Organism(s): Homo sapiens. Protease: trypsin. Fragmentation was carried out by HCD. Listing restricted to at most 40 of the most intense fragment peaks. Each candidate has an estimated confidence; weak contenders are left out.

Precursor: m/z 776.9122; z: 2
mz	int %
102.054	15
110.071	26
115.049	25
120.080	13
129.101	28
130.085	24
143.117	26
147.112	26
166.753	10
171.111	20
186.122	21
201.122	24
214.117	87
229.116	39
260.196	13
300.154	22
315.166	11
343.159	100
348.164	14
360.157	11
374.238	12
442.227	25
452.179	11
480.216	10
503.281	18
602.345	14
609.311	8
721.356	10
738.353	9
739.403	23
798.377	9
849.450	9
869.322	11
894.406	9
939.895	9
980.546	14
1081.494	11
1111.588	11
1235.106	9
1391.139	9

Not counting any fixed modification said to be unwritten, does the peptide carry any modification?
Yes. To be listed: carbamylation on the N-terminus.

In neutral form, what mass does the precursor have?
Computed: 1551.810 Da. Method: (m/z − 1.00728) × 2.

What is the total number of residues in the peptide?
The peptide is 13 residues long.

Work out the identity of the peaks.
147.112 is y1; 260.196 is y2; 374.238 is y3; 503.281 is y4; 602.345 is y5; 739.403 is y6; 980.546 is y8; 1111.588 is y9; 115.049 is b1; 214.117 is b2; 343.159 is b3; 442.227 is b4; 129.101 is y1-H2O; 130.085 is y1-NH3; 849.450 is y7-H2O; 186.122 is a2; 315.166 is a3; 201.122 is internal-VE-CO; 229.116 is internal-VE; 360.157 is internal-EVM; 480.216 is internal-HVEN; 102.054 is Imm-E; 110.071 is Imm-H

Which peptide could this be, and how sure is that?
[Carbamyl]-AVEVMIQHVENLK (confidence 99%)

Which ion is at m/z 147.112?
m/z 147.112 = y1; the last residue (K), charge 1+.

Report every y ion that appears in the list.
y1, y2, y3, y4, y5, y6, y8 and y9.

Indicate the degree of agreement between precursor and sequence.
The calculated value is m/z 776.9112, and the resulting error is +1.2 ppm.